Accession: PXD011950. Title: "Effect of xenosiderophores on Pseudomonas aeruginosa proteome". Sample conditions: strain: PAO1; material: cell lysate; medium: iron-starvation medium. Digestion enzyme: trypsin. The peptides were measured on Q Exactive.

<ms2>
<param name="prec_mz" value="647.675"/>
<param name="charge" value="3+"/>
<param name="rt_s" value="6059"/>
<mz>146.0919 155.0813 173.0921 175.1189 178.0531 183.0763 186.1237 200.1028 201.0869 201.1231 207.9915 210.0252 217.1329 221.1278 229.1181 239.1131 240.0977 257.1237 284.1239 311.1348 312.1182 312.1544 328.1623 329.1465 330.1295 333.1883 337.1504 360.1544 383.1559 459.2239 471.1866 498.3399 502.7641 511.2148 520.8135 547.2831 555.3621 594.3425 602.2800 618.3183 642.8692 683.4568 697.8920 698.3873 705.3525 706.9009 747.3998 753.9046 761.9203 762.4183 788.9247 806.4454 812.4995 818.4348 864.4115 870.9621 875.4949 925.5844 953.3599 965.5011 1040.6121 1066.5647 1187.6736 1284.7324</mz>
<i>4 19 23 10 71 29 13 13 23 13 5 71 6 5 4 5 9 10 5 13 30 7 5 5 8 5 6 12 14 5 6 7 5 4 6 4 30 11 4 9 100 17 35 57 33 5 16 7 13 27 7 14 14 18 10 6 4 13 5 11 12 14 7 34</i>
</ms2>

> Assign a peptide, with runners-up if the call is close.
EAEAQQPFDLEKGPLLR
Estimated confidence: 0.99

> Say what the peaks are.
| m/z | ion |
|---|---|
| 642.8692 | y11 2+ |
| 698.3873 | y12-NH3 2+ |
| 697.8920 | y12-H2O 2+ |
| 1284.7324 | y11 |
| 312.1182 | b3-H2O |
| 555.3621 | y5 |
| 183.0763 | b2-H2O |
| 762.4183 | y13-NH3 2+ |
| 201.0869 | b2 |
| 173.0921 | a2 |
| 155.0813 | GP internal |
| 683.4568 | y6 |
| 806.4454 | y14 2+ |
| 383.1559 | b4-H2O |
| 812.4995 | y7 |
| 186.1237 | KG internal |
| 761.9203 | y13-H2O 2+ |
| 311.1348 | EAQ-H2O internal |
| 925.5844 | y8 |
| 200.1028 | AQ internal |
| 360.1544 | PFD internal |
| 1040.6121 | y9 |
| 594.3425 | y10 2+ |
| 175.1189 | y1 |
| 257.1237 | QQ internal |
| 330.1295 | b3 |
| 1187.6736 | y10 |
| 498.3399 | y4 |
| 870.9621 | y15 2+ |
| 520.8135 | y9 2+ |
| 706.9009 | y12 2+ |
| 328.1623 | AQQ internal |
| 329.1465 | EAQ internal |
| 511.2148 | b5-H2O |
| 602.2800 | PFDLE internal |
Probably mixed in: EVTFLSAVDASR (2+), giving b2 229.1181, y3 333.1883, y5 547.2831, y6 618.3183, y7 705.3525, y8 818.4348, y9 965.5011